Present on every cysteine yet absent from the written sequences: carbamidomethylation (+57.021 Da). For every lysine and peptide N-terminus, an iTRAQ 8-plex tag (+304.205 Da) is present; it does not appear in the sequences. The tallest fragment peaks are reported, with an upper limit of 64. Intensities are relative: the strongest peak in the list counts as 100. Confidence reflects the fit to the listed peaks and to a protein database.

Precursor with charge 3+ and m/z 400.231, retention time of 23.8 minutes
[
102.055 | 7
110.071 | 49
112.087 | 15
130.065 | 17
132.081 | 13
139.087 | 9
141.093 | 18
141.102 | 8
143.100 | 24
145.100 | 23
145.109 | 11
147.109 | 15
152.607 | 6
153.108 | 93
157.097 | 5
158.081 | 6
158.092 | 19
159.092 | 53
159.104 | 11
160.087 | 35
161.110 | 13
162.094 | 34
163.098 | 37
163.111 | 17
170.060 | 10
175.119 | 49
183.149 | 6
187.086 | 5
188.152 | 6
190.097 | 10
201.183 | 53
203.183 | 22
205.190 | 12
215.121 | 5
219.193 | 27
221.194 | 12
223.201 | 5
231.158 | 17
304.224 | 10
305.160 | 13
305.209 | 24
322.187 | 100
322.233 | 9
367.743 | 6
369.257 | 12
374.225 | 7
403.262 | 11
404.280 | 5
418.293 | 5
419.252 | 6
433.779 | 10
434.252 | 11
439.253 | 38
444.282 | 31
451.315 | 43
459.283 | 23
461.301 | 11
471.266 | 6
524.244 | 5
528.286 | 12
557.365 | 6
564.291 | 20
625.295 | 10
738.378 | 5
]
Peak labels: 175.12 is y1+; 322.19 is y2+; 524.24 is y4+; 625.30 is y5+; 738.38 is y6+; 231.16 is b1++; 439.25 is b5++; 158.09 is y1-NH3+; 305.16 is y2-NH3+; 557.37 is b2-NH3+; 112.09 is imm R-NH3
ID: RITSDFR (0.99)
Molecular formula: C45[13C]7H87N16[15N]O15
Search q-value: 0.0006
From protein: Integrin beta-1 (ITGB1, P05556)
Species: Homo sapiens
Neutral mass: 1197.671 Da
Order not fixed by the main ion series: S4-D5

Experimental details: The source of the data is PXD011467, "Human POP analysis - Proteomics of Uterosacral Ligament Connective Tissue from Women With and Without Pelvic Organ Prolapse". The sample was prepared from Homo sapiens. Cleaved with trypsin. These spectra were measured on Q Exactive.